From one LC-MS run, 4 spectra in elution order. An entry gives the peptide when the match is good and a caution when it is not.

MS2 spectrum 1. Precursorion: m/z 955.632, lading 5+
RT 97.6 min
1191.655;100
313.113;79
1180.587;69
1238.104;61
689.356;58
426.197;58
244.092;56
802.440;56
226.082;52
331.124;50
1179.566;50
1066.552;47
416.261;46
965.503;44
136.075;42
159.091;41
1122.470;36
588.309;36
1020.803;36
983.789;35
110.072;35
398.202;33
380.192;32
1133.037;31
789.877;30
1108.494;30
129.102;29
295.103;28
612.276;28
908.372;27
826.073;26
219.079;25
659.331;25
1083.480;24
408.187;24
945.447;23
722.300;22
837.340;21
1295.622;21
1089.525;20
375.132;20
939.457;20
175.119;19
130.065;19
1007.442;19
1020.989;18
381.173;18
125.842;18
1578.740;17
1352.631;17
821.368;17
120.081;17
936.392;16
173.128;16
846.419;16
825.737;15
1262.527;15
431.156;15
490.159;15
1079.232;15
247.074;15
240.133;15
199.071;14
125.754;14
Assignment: ENSIWDEKYDAVDMQDMNNPLSHYWISSSHNTYLTGDQLR picked at isotope +1
Est. probability: 80%
Not ruled out: ENSIWDEKYDAVDMQDMNN(deam)PLSHYWISSSHNTYLTGDQLR - 5%
Protein match: 1-phosphatidylinositol 4,5-bisphosphate phosphodiesterase gamma-2 (PLCG2, P16885)
Location: 298-337
Observed mass: 4773.124 Da (M+1 peak)
Peak assignments (best match): {"imm(H)": 110.072, "imm(Y)": 136.075, "imm(W)": 159.091, "y1": 175.119, "DM-CO internal": 219.079, "b2-H2O": 226.082, "b2": 244.092, "DM internal": 247.074, "b3-H2O": 313.113, "b3": 331.124, "DMQ internal": 375.132, "y3": 416.261, "b4-H2O": 426.197, "WDE internal": 431.156, "DMQD internal": 490.159, "y5": 588.309, "b5-H2O": 612.276, "y11++": 659.331, "y6": 689.356, "y14++": 789.877, "y7": 802.440, "y21+++": 825.737, "y21+++ isotope": 826.073, "y15++": 846.419, "y16++": 939.457, "y24+++": 945.447, "y8": 965.503, "y25+++": 983.789, "y17++": 1020.989, "y9": 1066.552, "y18++": 1089.525, "y28+++": 1108.494, "y19++": 1133.037, "y10": 1180.587, "y21++": 1238.104, "b10-H2O": 1262.527, "y14": 1578.740}

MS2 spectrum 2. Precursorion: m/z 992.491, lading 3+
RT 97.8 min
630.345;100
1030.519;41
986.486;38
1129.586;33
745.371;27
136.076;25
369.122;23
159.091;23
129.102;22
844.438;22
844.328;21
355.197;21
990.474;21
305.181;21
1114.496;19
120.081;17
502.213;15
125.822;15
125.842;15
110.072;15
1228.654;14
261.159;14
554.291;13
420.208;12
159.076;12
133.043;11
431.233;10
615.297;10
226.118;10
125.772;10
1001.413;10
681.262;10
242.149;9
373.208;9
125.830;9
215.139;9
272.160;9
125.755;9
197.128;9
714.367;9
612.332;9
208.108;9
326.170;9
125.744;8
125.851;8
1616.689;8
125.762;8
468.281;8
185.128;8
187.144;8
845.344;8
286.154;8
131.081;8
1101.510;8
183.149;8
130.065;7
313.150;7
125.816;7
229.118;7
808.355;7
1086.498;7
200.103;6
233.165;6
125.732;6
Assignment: QPC(cam)PSQYSAIKEEDLVVWVDPLDGTK picked at isotope +1
Est. probability: 90%
Molecular formula: C132H204N32O44S
Backbone bonds with an ion: 9 of 25
Protein match: 3'(2'),5'-bisphosphate nucleotidase 1 (BPNT1, O95861)
Location: 98-123
Observed mass: 2974.451 Da (M+1 peak)
Stretches of unproven order: Q1-P2, C3-L15, P21-L22, G24-K26
Peak assignments: {"y1-H2O": 129.102, "SA-CO internal": 131.081, "imm(C(cam))": 133.043, "imm(Y)": 136.076, "SA internal": 159.076, "imm(W)": 159.091, "AI internal": 185.128, "b2-H2O": 208.108, "b2": 226.118, "DL internal": 229.118, "SAI internal": 272.160, "VW internal": 286.154, "y3": 305.181, "PSQ internal": 313.150, "DPL internal": 326.170, "b3-NH3": 369.122, "y4": 420.208, "KEED internal": 502.213, "y6-H2O": 612.332, "y6": 630.345, "b6-NH3": 681.262, "y7": 745.371, "b14-H2O++": 808.355, "b7-NH3": 844.328, "y8": 844.438, "parent-NH3+++": 986.486, "b9-H2O": 1001.413, "y9": 1030.519, "b10-H2O": 1114.496, "y10": 1129.586, "y11": 1228.654, "b14-NH3": 1616.689}

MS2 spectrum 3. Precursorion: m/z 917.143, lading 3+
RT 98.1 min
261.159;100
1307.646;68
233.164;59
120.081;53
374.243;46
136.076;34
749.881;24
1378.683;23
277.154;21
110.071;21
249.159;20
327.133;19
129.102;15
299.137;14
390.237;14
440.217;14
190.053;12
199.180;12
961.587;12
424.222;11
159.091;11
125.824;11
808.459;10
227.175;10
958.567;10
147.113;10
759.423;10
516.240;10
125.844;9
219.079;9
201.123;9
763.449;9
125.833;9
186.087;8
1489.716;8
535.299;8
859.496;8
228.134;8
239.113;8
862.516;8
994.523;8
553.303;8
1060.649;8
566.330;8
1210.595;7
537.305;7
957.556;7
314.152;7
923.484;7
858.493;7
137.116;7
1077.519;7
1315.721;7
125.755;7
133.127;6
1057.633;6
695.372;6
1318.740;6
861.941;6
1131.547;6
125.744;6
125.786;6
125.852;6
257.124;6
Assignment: LFLIYYISTQQAPSEADLEQYKK picked at isotope +1
Est. probability: 90%
Molecular formula: C128H194N28O39
Backbone bonds with an ion: 12 of 22
Protein match: Sec1 family domain-containing protein 1 (SCFD1, Q8WVM8)
Location: 456-478
Observed mass: 2748.407 Da (M+1 peak)
Stretches of unproven order: L1-F2, Y5-Q11, S14-E15, Q20-K22
Peak assignments: {"imm(F)": 120.081, "y1-H2O": 129.102, "imm(Y)": 136.076, "y1": 147.113, "LI-CO internal": 199.180, "IS internal": 201.123, "LI internal": 227.175, "a2": 233.164, "IY-CO internal": 249.159, "QQ internal": 257.124, "b2": 261.159, "IY internal": 277.154, "YY-CO internal": 299.137, "YY internal": 327.133, "b3": 374.243, "LIY internal": 390.237, "IYY internal": 440.217, "FLIY internal": 537.305, "LIYY internal": 553.303, "y4": 566.330, "y5": 695.372, "y6": 808.459, "y7": 923.484, "y8": 994.523, "y19++": 1131.547, "y10": 1210.595, "y11": 1307.646, "y12": 1378.683, "y13-NH3": 1489.716}

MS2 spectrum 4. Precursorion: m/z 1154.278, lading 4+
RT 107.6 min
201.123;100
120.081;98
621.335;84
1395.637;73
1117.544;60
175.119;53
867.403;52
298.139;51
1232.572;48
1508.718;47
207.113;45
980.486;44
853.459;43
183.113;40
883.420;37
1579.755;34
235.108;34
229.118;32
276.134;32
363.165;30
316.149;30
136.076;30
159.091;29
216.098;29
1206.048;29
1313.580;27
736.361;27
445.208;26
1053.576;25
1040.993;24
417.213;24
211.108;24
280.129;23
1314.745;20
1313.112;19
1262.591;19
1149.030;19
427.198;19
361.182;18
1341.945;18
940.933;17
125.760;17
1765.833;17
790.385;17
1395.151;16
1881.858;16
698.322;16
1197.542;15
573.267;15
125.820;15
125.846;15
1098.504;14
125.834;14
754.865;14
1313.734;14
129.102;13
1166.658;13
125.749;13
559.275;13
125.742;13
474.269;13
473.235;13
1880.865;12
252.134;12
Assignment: EVSFQSTGESEWKDTNYTLNTDSLDWALYDHLMDFLADR picked at isotope +1
Est. probability: 90%
Molecular formula: C204H294N50O71S
Backbone bonds with an ion: 22 of 38
Protein match: Complement component 1 Q subcomponent-binding protein, mitochondrial (C1QBP, Q07021)
Location: 208-246
Observed mass: 4613.083 Da (M+1 peak)
Stretches of unproven order: E1-V2, F4-Y17, S23-L24, A37-D38
Peak assignments: {"imm(F)": 120.081, "imm(Y)": 136.076, "imm(W)": 159.091, "y1": 175.119, "a2": 201.123, "SF-CO internal": 207.113, "b2-H2O": 211.108, "QS internal": 216.098, "b2": 229.118, "SF internal": 235.108, "FQ internal": 276.134, "b3-H2O": 298.139, "b3": 316.149, "y3": 361.182, "SFQ internal": 363.165, "b4-H2O": 445.208, "y4": 474.269, "y9++": 559.275, "b5-H2O": 573.267, "y5": 621.335, "y11++": 698.322, "y6": 736.361, "y12++": 754.865, "y13++": 790.385, "y7": 867.403, "y14++": 883.420, "y15++": 940.933, "y8": 980.486, "y17++": 1040.993, "y18++": 1098.504, "y9": 1117.544, "y19++": 1149.030, "y20-NH3++": 1197.542, "y20++": 1206.048, "y10": 1232.572, "y21++": 1262.591, "y22++": 1313.112, "y11": 1395.637, "y12": 1508.718, "y13": 1579.755, "y14": 1765.833, "y15": 1880.865, "y15 isotope": 1881.858}

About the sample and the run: The sample under study is from Homo sapiens. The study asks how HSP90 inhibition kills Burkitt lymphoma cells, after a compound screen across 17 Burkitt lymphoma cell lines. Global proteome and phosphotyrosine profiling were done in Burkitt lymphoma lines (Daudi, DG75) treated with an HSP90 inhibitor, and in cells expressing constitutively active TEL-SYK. Recorded for this sample: material: Burkitt lymphoma cells; extract: whole proteome; method: Q Exactive LC-MS/MS. Digested with trypsin. The method of fragmentation was HCD.